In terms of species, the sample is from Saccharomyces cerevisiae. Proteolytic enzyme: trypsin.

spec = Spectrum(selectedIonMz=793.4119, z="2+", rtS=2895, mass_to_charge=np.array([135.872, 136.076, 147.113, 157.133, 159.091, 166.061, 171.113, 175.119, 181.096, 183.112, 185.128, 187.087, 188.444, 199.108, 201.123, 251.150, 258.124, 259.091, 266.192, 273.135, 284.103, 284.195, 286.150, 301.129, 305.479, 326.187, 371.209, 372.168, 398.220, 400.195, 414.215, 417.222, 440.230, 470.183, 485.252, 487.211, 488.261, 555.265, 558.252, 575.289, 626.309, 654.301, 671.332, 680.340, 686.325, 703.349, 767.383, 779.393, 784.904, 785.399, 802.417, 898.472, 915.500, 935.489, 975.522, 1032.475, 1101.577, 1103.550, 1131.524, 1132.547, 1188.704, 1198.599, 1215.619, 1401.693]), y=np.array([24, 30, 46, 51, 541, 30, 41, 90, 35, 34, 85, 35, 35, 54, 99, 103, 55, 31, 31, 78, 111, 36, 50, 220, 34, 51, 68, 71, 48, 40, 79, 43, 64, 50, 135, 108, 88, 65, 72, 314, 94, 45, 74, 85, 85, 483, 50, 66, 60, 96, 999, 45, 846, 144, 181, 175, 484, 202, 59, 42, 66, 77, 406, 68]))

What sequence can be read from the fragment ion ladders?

The uncharged mass of the precursor at m/z 793.4119 (2+) is 1584.809 Da.

The y-ion series, read from the C-terminus, with a start of 19.018 (water plus a proton):
y1 175.119: +156.101 = R
y3 417.222: +242.103 = a gap consistent with N + Q
y4 488.261: +71.039 = A
y5 575.289: +87.028 = S
y6 703.349: +128.060 = Q
y7 802.417: +99.068 = V
y8 915.500: +113.083 = L/I
y9 1101.577: +186.077 = W
y10 1215.619: +114.042 = N
y11 1401.693: +186.074 = W
Mass difference, last y ion to MH+: 184.12 = a gap consistent with A + L/I

Series: b; read from: N-terminus; start: a proton (1.007):
b2 185.128: +184.121 = a gap consistent with A + L/I
b3 371.209: +186.081 = W
b4 485.252: +114.043 = N
b5 671.332: +186.080 = W

That gives [184.121]WNWLVQSA[242.103]R; these steps do not settle the rest. L = Leu or Ile.

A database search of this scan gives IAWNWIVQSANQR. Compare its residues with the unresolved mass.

184.121: IA, 184.121 by calculation
242.103: NQ, 242.102 by calculation
The whole peptide comes to 1584.816 Da, against 1584.809 measured.

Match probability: 99%
Identified fragments: 157.133 a2, 159.091 immonium W, 175.119 y1, 185.128 b2, 258.124 internal AW, 273.135 internal WN-CO, 286.150 y2-NH3, 301.129 internal WN, 371.209 b3, 372.168 internal AWN, 400.195 y3-NH3, 414.215 internal NWI, 417.222 y3, 485.252 b4, 487.211 internal WNW, 488.261 y4, 575.289 y5, 654.301 b5-NH3, 671.332 b5, 686.325 y6-NH3, 703.349 y6, 767.383 b6-NH3, 784.904 prec-NH3++, 785.399 y7-NH3, 802.417 y7, 898.472 y8-NH3, 915.500 y8, 1101.577 y9, 1198.599 y10-NH3, 1215.619 y10, 1401.693 y11